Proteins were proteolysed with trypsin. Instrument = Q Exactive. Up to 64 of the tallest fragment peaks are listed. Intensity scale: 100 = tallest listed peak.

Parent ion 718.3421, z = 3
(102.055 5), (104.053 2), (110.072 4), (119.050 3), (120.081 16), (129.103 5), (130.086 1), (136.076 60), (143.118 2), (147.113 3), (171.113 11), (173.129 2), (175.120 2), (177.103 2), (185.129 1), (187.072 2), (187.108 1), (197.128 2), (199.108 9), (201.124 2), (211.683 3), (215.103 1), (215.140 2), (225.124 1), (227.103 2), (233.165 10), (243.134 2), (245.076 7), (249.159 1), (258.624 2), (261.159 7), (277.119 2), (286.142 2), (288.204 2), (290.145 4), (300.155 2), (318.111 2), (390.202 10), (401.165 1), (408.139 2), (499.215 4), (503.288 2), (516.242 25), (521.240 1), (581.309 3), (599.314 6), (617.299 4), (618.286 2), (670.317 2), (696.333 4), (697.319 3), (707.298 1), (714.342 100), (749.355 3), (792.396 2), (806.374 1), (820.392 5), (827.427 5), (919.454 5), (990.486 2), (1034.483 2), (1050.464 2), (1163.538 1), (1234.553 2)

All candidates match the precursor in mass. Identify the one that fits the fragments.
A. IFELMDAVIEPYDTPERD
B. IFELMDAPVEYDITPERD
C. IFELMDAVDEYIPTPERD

Option: C; peptide: IFELMDAVDEYIPTPERD.

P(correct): 99%
Labelled peaks: {"imm(E)": 102.055, "imm(M)": 104.053, "imm(F)": 120.081, "imm(Y)": 136.076, "AV-CO internal": 143.118, "AV internal": 171.113, "DA internal": 187.072, "VD-CO internal": 187.108, "PT internal": 199.108, "VD internal": 215.103, "EL-CO internal": 215.140, "EL-H2O internal": 225.124, "PE internal": 227.103, "a2": 233.165, "EL internal": 243.134, "DE internal": 245.076, "y4++": 258.624, "b2": 261.159, "FE internal": 277.119, "DAV internal": 286.142, "y2": 290.145, "MDA internal": 318.111, "b3": 390.202, "DAVD internal": 401.165, "DEY internal": 408.139, "y4-NH3": 499.215, "b4": 503.288, "y4": 516.242, "FELM internal": 521.240, "PTPER internal": 581.309, "y6-H2O": 696.333, "y6-NH3": 697.319, "y6": 714.342, "b6": 749.355, "a7": 792.396, "b7": 820.392, "y7": 827.427, "b8": 919.454, "y8": 990.486, "b9": 1034.483, "b10": 1163.538, "y10": 1234.553}